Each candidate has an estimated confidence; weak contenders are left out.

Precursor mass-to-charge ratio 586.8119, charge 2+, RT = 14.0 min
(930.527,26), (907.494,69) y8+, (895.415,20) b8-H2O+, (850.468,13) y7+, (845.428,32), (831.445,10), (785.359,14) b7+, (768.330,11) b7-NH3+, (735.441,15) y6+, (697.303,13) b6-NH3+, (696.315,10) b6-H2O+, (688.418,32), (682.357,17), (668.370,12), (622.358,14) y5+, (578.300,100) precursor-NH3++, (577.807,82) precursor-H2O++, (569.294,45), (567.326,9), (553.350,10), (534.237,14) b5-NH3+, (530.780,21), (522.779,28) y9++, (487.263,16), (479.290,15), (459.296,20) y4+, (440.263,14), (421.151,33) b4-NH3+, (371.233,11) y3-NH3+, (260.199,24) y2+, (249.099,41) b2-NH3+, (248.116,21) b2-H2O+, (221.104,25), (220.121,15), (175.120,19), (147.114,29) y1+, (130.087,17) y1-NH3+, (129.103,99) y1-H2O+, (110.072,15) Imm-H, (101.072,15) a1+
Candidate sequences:
  QHGDLYAQLK: 99%
Chemical formula: C52H81N15O16; Matched intensity: 70%; Bond coverage: 9 of 9; Protein's organism: Acididesulfobacillus acetoxydans; Order not shown by the fragments: none

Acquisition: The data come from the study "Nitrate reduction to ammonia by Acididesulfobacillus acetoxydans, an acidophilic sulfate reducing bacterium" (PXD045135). The biological material was derived from Acididesulfobacillus acetoxydans. Experimental condition: strain: DSM 29876; material: cells; medium: anoxic basal medium with glycerol and yeast extract; time: mid-exponential phase; treatment: sulfate as electron acceptor (20 mM sulfate). Proteins were proteolysed with trypsin. Run on Orbitrap Exploris 480, fragmented with HCD.